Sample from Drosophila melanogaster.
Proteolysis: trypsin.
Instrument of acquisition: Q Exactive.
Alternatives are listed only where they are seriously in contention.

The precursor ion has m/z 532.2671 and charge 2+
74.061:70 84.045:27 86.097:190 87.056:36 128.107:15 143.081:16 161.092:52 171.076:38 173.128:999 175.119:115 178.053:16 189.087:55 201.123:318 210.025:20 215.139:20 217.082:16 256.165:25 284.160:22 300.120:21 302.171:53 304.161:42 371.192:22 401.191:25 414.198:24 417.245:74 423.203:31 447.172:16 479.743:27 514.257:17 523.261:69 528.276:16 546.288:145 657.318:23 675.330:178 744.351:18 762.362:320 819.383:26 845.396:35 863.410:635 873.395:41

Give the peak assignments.
175.119 y1+, 304.161 y2+, 417.245 y3+, 546.288 y4+, 675.330 y5+, 762.362 y6+, 863.410 y7+, 201.123 b2+, 302.171 b3+, 528.276 y4-H2O+, 657.318 y5-H2O+, 744.351 y6-H2O+, 845.396 y7-H2O+, 423.203 y7-H2O++, 479.743 y8-H2O++, 284.160 b3-H2O+, 371.192 b4-H2O+, 173.128 a2+, 523.261 precursor-H2O++, 161.092 int(TS-CO), 171.076 int(TS-H2O), 189.087 int(TS), 215.139 int(LT), 217.082 int(SE), 447.172 int(TSEE), 74.061 Imm-T, 84.045 Imm-E-H2O, 86.097 Imm-L/I

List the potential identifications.
SLTSEEIER (confident)

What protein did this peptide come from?
Phosphatidylinositol 5-phosphate 4-kinase, isoform A (PIP4K, Q8SXX1), residues 144 to 152.

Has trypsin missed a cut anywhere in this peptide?
No missed cleavages.

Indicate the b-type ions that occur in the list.
b2 and b3.

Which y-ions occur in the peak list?
y1, y2, y3, y4, y5, y6 and y7.